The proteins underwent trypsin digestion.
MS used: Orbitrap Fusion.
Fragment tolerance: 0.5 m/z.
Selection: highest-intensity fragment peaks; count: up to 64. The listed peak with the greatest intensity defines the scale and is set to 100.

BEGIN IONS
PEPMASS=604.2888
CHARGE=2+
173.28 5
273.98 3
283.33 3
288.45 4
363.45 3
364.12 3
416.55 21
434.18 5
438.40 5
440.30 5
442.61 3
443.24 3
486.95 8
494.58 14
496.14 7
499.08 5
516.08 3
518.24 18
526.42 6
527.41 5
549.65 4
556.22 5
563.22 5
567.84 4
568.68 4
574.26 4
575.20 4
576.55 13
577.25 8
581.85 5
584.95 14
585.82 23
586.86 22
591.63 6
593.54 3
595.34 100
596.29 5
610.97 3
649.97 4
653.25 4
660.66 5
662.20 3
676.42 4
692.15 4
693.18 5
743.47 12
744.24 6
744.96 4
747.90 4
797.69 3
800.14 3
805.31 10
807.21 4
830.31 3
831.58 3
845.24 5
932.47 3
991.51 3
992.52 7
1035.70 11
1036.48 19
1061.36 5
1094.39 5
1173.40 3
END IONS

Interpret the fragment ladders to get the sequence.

The 2+ precursor at m/z 604.2888 corresponds to a neutral mass of 1206.563 Da.

y series, read from the C-terminus, beginning at water plus a proton (19.018):
y? 434.18: +415.16 = a gap of unknown composition
y? 563.22: +129.04 = E
y? 692.15: +128.93 = E
y? 805.31: +113.16 = L/I
y? 1035.70: +230.39 = a gap that fits D + D, or E + T, or M + V (order open)
Going from the last y ion to the whole peptide (MH+): 171.87 = a gap that fits A + T, or D + G (order open)

b fragments, read from the N-terminus, starting with one proton (1.007):
b? 273.98: +272.97 = a gap that fits C(+57.02) + L/I, or S + W (order open)
b? 516.08: +242.10 = a gap that fits E + L/I, or K/Q + N (order open)
b? 845.24: +329.16 = a gap of unknown composition
b? 932.47: +87.23 = S
b? 1061.36: +128.89 = E
Difference between MH+ less water and the last b ion: 128.20 = K/Q

Across the two ladders, b 273.98 to the complement of y 1035.70: 101.10 = T
Across the two ladders, b 273.98 to the complement of y 805.31: 129.29 = E
Across the two ladders, b 845.24 to the complement of y 434.18: 70.84 = A

The steps fix [gap 171.87]TELEEASE(K/Q), where a mass stands for residues that they leave open. L is written for L/I.

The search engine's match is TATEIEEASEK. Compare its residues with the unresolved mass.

TA weighs 172.085, for the gap of 171.87.
Its calculated mass is 1206.562 Da, and the precursor gives 1206.563.

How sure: very strong, 99%
Fragment ions:
273.98 → b3
434.18 → y4
516.08 → b5
518.24 → y9^2
563.22 → y5
595.34 → p-H2O^2
692.15 → y6
805.31 → y7
845.24 → b8
932.47 → b9
1035.70 → y9
1061.36 → b10